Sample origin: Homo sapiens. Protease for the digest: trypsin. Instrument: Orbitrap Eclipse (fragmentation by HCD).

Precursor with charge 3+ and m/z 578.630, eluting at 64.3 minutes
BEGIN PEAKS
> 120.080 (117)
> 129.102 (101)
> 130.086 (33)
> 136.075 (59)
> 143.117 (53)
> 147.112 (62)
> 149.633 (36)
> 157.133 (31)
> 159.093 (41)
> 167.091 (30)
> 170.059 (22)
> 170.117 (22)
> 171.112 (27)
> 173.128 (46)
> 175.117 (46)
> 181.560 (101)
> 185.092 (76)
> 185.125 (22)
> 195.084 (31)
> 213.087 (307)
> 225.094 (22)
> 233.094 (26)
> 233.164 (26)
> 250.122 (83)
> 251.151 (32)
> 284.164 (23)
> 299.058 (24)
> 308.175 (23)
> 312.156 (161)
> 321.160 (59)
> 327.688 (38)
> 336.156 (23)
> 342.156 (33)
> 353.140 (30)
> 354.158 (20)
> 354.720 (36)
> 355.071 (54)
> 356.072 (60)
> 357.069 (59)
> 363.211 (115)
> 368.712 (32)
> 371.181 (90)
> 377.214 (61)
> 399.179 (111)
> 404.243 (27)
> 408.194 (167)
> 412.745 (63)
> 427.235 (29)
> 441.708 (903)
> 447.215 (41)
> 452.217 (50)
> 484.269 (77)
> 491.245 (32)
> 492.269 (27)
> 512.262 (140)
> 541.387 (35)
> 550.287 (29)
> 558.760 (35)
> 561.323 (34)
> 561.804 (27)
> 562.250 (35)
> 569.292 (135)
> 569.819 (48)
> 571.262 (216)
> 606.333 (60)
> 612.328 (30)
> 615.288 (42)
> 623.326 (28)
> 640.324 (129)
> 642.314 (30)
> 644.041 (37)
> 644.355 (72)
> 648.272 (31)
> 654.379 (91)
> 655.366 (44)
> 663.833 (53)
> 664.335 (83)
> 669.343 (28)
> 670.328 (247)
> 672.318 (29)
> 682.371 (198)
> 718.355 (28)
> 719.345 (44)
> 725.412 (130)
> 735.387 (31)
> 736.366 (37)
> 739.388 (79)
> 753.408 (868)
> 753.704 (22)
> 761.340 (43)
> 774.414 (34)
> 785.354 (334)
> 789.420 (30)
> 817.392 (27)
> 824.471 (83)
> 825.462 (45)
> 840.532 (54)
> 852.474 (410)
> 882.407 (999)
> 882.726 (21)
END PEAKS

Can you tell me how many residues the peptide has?
The peptide has 17 residues.

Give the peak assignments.
  147.112 y1
  250.122 y2
  321.160 y3
  408.194 y4
  571.262 y5
  670.328 y6
  785.354 y7
  882.407 y8
  441.708 y8++
  491.245 y9++
  399.179 b4
  512.262 b5
  569.292 b6
  682.371 b7
  753.408 b8
  377.214 b8++
  852.474 b9
  129.102 y1-H2O
  130.086 y1-NH3
  233.094 y2-NH3
  735.387 b8-H2O
  484.269 a5
  654.379 a7
  725.412 a8
  185.092 int. PD-CO
  213.087 int. PD
  251.151 int. HI
  308.175 int. GHI
  312.156 int. VPD
  342.156 int. FGH
  562.250 int. PDVYS
  120.080 immonium F
  136.075 immonium Y

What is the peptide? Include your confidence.
GFGHIGIAVPDVYSACK
Confidence: 99%

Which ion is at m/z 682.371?
m/z 682.371 corresponds to b7, i.e. the first 7 residues (GFGHIGI), charge 1+.

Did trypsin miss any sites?
There are none.

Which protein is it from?
Lactoylglutathione lyase (GLO1, Q04760), residues 124 to 140.